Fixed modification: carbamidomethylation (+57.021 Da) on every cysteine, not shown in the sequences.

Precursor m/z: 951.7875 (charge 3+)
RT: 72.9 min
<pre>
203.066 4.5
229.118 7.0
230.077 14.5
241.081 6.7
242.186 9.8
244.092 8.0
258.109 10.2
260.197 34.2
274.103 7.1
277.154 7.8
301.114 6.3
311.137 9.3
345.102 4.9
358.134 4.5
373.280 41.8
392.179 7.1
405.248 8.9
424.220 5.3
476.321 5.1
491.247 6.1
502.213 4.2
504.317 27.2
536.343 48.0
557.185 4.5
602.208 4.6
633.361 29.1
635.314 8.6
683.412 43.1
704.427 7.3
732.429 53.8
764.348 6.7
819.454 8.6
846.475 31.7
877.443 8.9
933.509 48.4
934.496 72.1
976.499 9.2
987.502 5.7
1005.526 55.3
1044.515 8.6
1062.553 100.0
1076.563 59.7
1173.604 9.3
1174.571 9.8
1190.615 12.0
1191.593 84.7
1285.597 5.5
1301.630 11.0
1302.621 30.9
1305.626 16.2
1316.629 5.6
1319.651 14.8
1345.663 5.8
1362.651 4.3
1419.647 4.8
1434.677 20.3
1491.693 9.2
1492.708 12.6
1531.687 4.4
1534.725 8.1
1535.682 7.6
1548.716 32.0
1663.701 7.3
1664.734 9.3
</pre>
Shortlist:
* KLYVEVSDAANDGGDQEESYFYLLK (0.99)
Elemental formula: C128H189N29O45; Monoisotopic mass: 2852.3392 Da; Precursor error: +0.5 ppm; Source protein: Eukaryotic translation initiation factor 3 subunit M (SMACR_00633, A0A8S8ZYU7)
Peak identities:
* 203.07 = SD internal
* 229.12 = VE internal
* 230.08 = ND internal
* 242.19 = b2
* 244.09 = DQ internal
* 258.11 = QE internal
* 260.20 = y2
* 274.10 = SDA internal
* 277.15 = LY internal
* 301.11 = AND internal
* 311.14 = YF internal
* 345.10 = DGGD internal
* 358.13 = ANDG internal
* 373.28 = y3
* 392.18 = YVE internal
* 405.25 = b3
* 424.22 = FYL internal
* 476.32 = a4
* 491.25 = YVEV internal
* 504.32 = b4
* 536.34 = y4
* 633.36 = b5
* 683.41 = y5
* 732.43 = b6
* 819.45 = b7
* 846.48 = y6
* 933.51 = y7
* 934.50 = b8
* 1005.53 = b9
* 1062.55 = y8
* 1076.56 = b10
* 1174.57 = y9-NH3
* 1190.62 = b11
* 1191.59 = y9
* 1301.63 = y10-H2O
* 1302.62 = y10-NH3
* 1305.63 = b12
* 1319.65 = y10
* 1362.65 = b13
* 1434.68 = y11
* 1491.69 = y12
* 1492.71 = y12 iso1
* 1531.69 = y13-NH3
* 1548.72 = y13

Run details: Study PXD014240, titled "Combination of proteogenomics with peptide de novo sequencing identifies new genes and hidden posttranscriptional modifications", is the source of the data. The sample was prepared from Sordaria macrospora. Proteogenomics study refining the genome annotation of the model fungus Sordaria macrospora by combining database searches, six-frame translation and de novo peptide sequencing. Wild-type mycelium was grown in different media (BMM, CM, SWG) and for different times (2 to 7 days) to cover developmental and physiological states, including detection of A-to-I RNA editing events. Recorded for this sample: strain: R19027 (wild type); genotype: wild type; genome: PRJNA391581; material: mycelium; time: 7 days; medium: BMM liquid medium; method: trypsin digestion, pH 8. Protease used: trypsin.